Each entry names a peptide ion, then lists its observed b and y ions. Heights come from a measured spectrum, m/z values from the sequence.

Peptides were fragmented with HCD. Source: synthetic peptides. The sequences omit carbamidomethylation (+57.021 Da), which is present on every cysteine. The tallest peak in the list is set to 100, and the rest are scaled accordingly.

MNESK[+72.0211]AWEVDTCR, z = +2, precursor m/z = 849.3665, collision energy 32
175.119 35 y1
246.091 100 b2
375.133 57 b3
462.165 19 b4
574.258 2 b9^2+
618.788 1 y9^2+
662.281 14 b5
733.319 17 b6
919.398 4 b7
1048.440 4 b8
1363.583 1 b11

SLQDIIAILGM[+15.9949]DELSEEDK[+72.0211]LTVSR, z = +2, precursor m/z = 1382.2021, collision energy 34
175.119 46 y1
201.123 66 b2
262.151 44 y2
329.182 42 b3
361.219 13 y3
444.209 100 b4
462.267 36 y4
557.293 46 b5
670.377 13 b6
741.414 40 b7
775.467 82 y6
890.494 13 y7
1019.537 26 y8
1148.579 13 y9
1235.611 37 y10
1348.695 21 y11
1477.738 26 y12
1796.822 17 y15

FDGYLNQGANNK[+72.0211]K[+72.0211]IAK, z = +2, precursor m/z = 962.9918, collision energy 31
147.113 76 y1
218.150 66 y2
263.103 31 b2
320.124 80 b3
331.234 34 y3
483.187 71 b4
531.350 36 y4
596.271 16 b5
665.360 4 y11^2+
697.820 10 b12^2+
710.314 11 b6
731.466 20 y5
838.373 17 b7
845.509 8 y6
895.394 1 b8
959.552 31 y7
966.432 7 b9
1030.589 24 y8
1087.611 100 y9
1194.517 1 b11
1215.669 23 y10
1329.712 56 y11
1442.796 19 y12
1594.750 7 b13

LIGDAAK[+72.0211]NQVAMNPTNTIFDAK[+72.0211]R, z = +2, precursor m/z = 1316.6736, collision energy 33
175.119 31 y1
375.235 18 y2
399.224 9 b4
446.272 100 y3
541.298 8 b6
561.299 22 y4
708.367 50 y5
741.414 9 b7
855.457 16 b8
983.516 15 b9
1082.584 12 b10
1203.589 14 y21^2+

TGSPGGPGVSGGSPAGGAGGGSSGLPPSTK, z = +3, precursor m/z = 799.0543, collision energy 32
147.113 4 y1
159.076 2 b2
246.108 5 b3
248.160 12 y2
335.193 4 y3
343.161 2 b4
432.245 7 y4
457.204 3 b6
529.298 100 y5
558.288 2 y13^2+
642.382 8 y6
699.355 13 y17^2+
699.404 11 y7
710.347 18 b9
786.436 8 y8
797.379 2 b10
873.468 1 y9
921.453 2 y23^2+
930.489 9 y10
987.511 6 y11
998.454 4 b13
1044.532 11 y12
1095.506 1 b14
1147.554 5 y29^2+
1166.544 3 b15
1172.591 1 y14
1223.565 1 b16
1229.612 3 y15
1280.587 2 b17
1300.649 1 y16
1397.702 1 y17

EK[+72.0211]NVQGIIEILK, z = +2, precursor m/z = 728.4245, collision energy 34
147.113 47 y1
260.197 47 y2
330.166 59 b2
373.281 31 y3
444.209 52 b3
502.324 43 y4
615.408 57 y5
785.513 100 y7
841.441 14 b7
913.572 70 y8
1012.640 34 y9
1126.683 67 y10
1196.652 44 b10

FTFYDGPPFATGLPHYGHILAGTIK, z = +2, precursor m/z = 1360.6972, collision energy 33
147.113 9 y1
249.123 16 b2
260.197 14 y2
418.266 28 y4
489.303 30 y5
602.387 45 y6
715.471 10 y7
909.552 29 y9
995.549 28 y19^2+
1024.060 31 y20^2+
1072.615 22 y10
1209.674 13 y11
1306.727 100 y12
1476.832 22 y14
1577.880 20 y15
1648.917 20 y16
1893.038 18 y18